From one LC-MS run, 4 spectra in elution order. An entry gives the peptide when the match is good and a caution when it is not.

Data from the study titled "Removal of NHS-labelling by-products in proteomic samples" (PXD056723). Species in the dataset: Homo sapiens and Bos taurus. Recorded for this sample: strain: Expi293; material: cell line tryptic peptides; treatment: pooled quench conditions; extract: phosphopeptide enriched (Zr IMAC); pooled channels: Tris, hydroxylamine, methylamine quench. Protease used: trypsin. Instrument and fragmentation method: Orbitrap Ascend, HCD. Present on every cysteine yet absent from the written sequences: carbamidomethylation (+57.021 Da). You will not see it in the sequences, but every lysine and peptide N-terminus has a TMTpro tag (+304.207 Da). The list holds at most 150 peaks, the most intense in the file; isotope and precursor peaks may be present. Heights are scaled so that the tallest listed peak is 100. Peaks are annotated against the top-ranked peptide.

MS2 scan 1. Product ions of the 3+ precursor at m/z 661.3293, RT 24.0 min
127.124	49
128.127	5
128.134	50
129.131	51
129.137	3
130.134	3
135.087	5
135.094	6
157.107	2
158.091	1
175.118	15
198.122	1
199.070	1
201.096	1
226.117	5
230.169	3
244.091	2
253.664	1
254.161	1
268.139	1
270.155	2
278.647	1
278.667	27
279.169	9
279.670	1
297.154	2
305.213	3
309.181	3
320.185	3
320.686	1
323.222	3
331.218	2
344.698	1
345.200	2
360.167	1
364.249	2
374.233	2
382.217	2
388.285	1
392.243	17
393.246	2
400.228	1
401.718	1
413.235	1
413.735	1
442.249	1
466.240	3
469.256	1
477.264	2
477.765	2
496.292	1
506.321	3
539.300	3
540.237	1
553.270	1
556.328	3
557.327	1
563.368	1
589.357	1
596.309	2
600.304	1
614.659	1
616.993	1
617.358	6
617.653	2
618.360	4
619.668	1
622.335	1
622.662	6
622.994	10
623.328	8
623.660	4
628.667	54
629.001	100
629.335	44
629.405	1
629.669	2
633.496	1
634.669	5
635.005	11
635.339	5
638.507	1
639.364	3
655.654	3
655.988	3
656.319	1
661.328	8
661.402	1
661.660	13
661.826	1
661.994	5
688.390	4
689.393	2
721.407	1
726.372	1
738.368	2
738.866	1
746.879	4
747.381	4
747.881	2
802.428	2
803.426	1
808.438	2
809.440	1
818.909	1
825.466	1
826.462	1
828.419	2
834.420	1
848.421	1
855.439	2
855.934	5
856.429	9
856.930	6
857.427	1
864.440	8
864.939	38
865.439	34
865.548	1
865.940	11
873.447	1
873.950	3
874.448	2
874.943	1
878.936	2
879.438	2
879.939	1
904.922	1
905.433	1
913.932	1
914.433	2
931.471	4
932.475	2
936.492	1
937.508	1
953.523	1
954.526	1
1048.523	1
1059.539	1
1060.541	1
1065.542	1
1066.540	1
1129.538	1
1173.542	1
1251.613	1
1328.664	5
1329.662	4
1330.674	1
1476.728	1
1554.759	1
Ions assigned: y(1) +R = 175.12, y(2) +R = 331.22, y(4) +PQ = 556.33, y(4)(2+) = 278.67, b(1) +S = 392.24, b(3) +PQ = 617.36, b(4) +A = 688.39, b(5) +N = 802.43, b(6) +E = 931.47, b(7) +Q = 1059.54, y(1)-H2O = 157.11, y(1)-NH3 = 158.09, y(3)-NH3 = 442.25, y(4)-NH3 = 539.30, y(4)-NH3(2+) = 270.16, y(5)-H3PO4 = 639.36, y(5)-H3PO4(2+) = 320.19, y(5)-H2O(2+) = 360.17, y(7)-H3PO4 = 825.47, y(7)-H3PO4(2+) = 413.24, y(8)-H3PO4 = 953.52, y(8)-H3PO4(2+) = 477.26, y(13)-H3PO4(2+) = 746.88, b(8)-NH3 = 1129.54, b(10)-H3PO4 = 1328.66, b(13)-H3PO4(2+) = 855.44, a(1) = 364.25, a(3) = 589.36, precursor-H3PO4(3+) = 628.67, precursor-NH3(3+) = 655.65, precursor(3+) = 661.33, internal-PQA = 297.15, internal-PQR = 382.22, internal-PQANE = 540.24, cleaved tag = 305.21, tag reporter = 127.12, tag reporter = 128.13, tag reporter = 128.13, tag reporter = 129.13, tag reporter = 129.14, tag reporter = 130.13, y(4)(2+) isotope = 279.17, y(4)(2+) 2nd isotope = 279.67, y(5)-H3PO4(2+) isotope = 320.69, b(1) isotope = 393.25, y(7)-H3PO4(2+) isotope = 413.74, y(8)-H3PO4(2+) isotope = 477.77, y(4) isotope = 557.33, b(3) isotope = 618.36, precursor-H3PO4(3+) isotope = 629.00, precursor-H3PO4(3+) 2nd isotope = 629.34, precursor-H3PO4(3+) 3rd isotope = 629.67, precursor-NH3(3+) isotope = 655.99, precursor-NH3(3+) 2nd isotope = 656.32, precursor(3+) isotope = 661.66, precursor(3+) 2nd isotope = 661.99, b(4) isotope = 689.39, y(13)-H3PO4(2+) isotope = 747.38, y(13)-H3PO4(2+) 2nd isotope = 747.88, b(5) isotope = 803.43, y(7)-H3PO4 isotope = 826.46, b(6) isotope = 932.48, y(8)-H3PO4 isotope = 954.53, b(7) isotope = 1060.54, b(10)-H3PO4 isotope = 1329.66, b(10)-H3PO4 2nd isotope = 1330.67
Best match: SPQANEQSVT[Phospho]PQRR (very likely, 95%)

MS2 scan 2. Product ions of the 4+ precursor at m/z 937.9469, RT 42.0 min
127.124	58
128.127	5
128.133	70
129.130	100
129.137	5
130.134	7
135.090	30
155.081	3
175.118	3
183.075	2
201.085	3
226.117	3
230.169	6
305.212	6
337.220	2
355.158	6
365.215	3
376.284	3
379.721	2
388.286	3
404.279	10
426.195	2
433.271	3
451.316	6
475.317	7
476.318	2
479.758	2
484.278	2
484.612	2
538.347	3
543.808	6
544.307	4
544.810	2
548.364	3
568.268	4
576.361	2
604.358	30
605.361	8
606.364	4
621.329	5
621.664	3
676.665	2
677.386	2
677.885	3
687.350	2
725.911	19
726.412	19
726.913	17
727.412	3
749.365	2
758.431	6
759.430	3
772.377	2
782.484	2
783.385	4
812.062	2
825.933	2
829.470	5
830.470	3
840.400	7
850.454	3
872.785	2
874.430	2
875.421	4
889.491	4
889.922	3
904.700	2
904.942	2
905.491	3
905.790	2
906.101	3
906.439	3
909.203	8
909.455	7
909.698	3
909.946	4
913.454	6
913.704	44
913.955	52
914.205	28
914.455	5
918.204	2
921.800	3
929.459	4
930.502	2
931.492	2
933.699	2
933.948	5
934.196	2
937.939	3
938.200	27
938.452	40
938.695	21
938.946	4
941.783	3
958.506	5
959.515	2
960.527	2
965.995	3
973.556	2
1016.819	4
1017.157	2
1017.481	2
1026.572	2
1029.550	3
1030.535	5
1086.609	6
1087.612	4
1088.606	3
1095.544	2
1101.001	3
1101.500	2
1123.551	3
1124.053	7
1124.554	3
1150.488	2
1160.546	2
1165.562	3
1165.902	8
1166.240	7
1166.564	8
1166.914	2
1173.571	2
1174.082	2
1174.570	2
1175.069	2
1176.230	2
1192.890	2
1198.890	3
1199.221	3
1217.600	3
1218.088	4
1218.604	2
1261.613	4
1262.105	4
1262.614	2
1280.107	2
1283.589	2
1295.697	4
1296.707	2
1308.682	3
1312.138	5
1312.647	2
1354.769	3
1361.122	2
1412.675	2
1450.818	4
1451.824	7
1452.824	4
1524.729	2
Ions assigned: y(1) +R = 175.12, y(6) = 1086.61, y(6)(2+) = 543.81, y(9)(2+) +PAV = 677.39, y(10) +P = 1450.82, y(10)(2+) = 725.91, y(10)(3+) = 484.28, y(15)(3+) = 676.67, b(1) +V = 404.28, b(2) +A = 475.32, b(3) +E = 604.36, b(5) +PG = 758.43, b(6) +A = 829.47, b(7) +E = 958.51, b(8) +A = 1029.55, y(12)-NH3(2+) = 850.45, y(13)-NH3(2+) = 933.95, y(19)-H3PO4(2+) = 1173.57, a(1) = 376.28, a(3) = 576.36, internal-PGA = 226.12, internal-AEPG = 355.16, internal-PPAV = 365.22, internal-PGAEA = 426.20, cleaved tag = 305.21, tag reporter = 127.12, tag reporter = 128.13, tag reporter = 128.13, tag reporter = 129.13, tag reporter = 129.14, tag reporter = 130.13, b(2) isotope = 476.32, y(10)(3+) isotope = 484.61, y(6)(2+) isotope = 544.31, y(6)(2+) 2nd isotope = 544.81, b(3) isotope = 605.36, b(3) 2nd isotope = 606.36, y(9)(2+) isotope = 677.89, y(10)(2+) isotope = 726.41, y(10)(2+) 2nd isotope = 726.91, y(10)(2+) 3rd isotope = 727.41, b(5) isotope = 759.43, b(6) isotope = 830.47, b(7) isotope = 959.52, b(7) 2nd isotope = 960.53, y(6) isotope = 1087.61, y(19)-H3PO4(2+) isotope = 1174.08, y(10) isotope = 1451.82, y(10) 2nd isotope = 1452.82
Best match: VAEPGAEATSSTGEESGS[Phospho]EHPPAVPMHNKR selected as M+1 (long shot, 25%) / VAEPGAEATSSTGEES[Phospho]GSEHPPAVPMHNKR selected as M+1 (long shot, 25%) / VAEPGAEATSST[Phospho]GEESGSEHPPAVPMHNKR selected as M+1 (long shot, 10%) / VAEPGAEATS[Phospho]STGEESGSEHPPAVPMHNKR selected as M+1 (long shot, 10%)
Positional isomers that this scan does not fully resolve.

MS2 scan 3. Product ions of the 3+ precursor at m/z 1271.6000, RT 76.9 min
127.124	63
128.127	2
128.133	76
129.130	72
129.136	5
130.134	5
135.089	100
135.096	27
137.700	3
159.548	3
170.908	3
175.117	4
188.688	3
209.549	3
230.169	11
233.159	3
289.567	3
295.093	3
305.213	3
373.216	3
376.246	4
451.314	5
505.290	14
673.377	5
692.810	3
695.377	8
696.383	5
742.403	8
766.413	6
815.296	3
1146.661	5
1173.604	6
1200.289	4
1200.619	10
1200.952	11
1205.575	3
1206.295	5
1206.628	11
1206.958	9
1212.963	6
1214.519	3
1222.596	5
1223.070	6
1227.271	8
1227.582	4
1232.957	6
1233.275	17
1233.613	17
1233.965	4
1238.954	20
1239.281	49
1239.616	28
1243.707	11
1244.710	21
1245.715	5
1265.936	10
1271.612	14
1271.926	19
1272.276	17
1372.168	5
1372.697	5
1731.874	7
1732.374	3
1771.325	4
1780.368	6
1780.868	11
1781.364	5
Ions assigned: y(1) +R = 175.12, y(3) +PT = 373.22, y(7) = 695.38, y(8) +A = 766.41, y(12) = 1146.66, y(13) +P = 1243.71, b(1) +A = 376.25, b(2) +E = 505.29, b(4) +PA = 673.38, y(24)-NH3(2+) = 1372.17, b(5)-H3PO4 = 742.40, cleaved tag = 305.21, tag reporter = 127.12, tag reporter = 128.13, tag reporter = 128.13, tag reporter = 129.13, tag reporter = 129.14, tag reporter = 130.13, y(7) isotope = 696.38, y(13) isotope = 1244.71, y(13) 2nd isotope = 1245.72
Best match: AEPAS[Phospho]PDS[Phospho]PKGSSETETEPPVALAPGPAPTR selected as M+1 (toss-up, 50%) / AEPAS[Phospho]PDSPKGSS[Phospho]ETETEPPVALAPGPAPTR selected as M+1 (long shot, 10%) / AEPAS[Phospho]PDSPKGS[Phospho]SETETEPPVALAPGPAPTR selected as M+1 (long shot, 10%) / AEPAS[Phospho]PDSPKGSSETET[Phospho]EPPVALAPGPAPTR selected as M+1 (long shot, 10%)
Positional isomers that this scan does not fully resolve.

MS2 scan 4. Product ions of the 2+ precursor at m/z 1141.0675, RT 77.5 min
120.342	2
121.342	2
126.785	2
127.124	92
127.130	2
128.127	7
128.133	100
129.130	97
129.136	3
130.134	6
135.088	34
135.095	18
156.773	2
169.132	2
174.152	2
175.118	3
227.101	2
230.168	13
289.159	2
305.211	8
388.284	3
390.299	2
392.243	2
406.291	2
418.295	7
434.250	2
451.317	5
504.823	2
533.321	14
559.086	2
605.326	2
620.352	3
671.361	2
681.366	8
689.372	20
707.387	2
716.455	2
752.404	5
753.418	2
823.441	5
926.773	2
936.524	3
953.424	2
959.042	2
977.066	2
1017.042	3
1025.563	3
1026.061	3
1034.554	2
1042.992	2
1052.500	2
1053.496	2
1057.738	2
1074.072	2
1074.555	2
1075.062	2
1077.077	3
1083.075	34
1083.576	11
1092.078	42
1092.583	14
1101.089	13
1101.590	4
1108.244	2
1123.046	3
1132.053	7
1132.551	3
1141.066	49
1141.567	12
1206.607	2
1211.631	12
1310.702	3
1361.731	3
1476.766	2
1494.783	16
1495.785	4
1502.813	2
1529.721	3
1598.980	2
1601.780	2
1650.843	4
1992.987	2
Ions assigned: y(3) +KDD = 681.37, y(4) +A = 752.40, y(5) +A = 823.44, y(6) +L = 936.52, y(9) +SST = 1211.63, y(10) +V = 1310.70, y(12) +PS = 1494.78, b(1) +L = 418.30, b(2) +D = 533.32, b(3) +S = 620.35, b(12) = 1529.72, b(14)(2+) +AK = 1017.04, b(15)(2+) +D = 1074.56, y(12)-H2O = 1476.77, y(14)-H3PO4 = 1650.84, b(4)-H3PO4 = 689.37, b(6)-H2O = 953.42, b(15)-H3PO4(2+) = 1025.56, a(1) = 390.30, precursor-H3PO4(2+) = 1092.08, precursor-H2O(2+) = 1132.05, precursor(2+) = 1141.07, cleaved tag = 305.21, tag reporter = 127.12, tag reporter = 127.13, tag reporter = 128.13, tag reporter = 128.13, tag reporter = 129.13, tag reporter = 129.14, tag reporter = 130.13, b(15)-H3PO4(2+) isotope = 1026.06, b(15)(2+) isotope = 1075.06, precursor-H3PO4(2+) isotope = 1092.58, precursor-H2O(2+) isotope = 1132.55, precursor(2+) isotope = 1141.57, y(12) isotope = 1495.79
Best match: LDSS[Phospho]PSVSSTLAAKDD (near certain, 98%)